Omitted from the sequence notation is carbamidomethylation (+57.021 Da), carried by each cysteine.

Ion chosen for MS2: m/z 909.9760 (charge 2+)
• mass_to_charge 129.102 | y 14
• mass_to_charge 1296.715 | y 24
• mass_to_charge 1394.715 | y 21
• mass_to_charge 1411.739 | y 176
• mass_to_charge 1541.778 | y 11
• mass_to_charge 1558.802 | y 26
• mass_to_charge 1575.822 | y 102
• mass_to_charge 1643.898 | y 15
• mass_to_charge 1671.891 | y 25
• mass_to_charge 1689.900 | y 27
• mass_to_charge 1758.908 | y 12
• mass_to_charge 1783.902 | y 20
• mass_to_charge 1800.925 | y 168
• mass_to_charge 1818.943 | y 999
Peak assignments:
mz,ion
1575.822,y13
1296.715,b11
1411.739,b12
1558.802,b13
1671.891,b14
1394.715,b12-NH3
1541.778,b13-NH3
1643.898,a14
1818.943,parent
Peptide: KDRQNRLGAKEDFLE
Assignment confidence: 90%
Molecular formula: C77H127N25O26; Theoretical neutral mass: 1817.9384 Da; Bond coverage: 5 of 14; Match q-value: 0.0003; Taxon: Homo sapiens; Neutral mass: 1817.937 Da; Residues whose order the peaks leave open: K1-D2, R3-E11

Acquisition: Organism: Homo sapiens. Protein digestion was performed with Glu-C. The measurements were made on Q Exactive. The peak lists were processed by MaxQuant, which moves fragments of known charge to their 1+ m/z.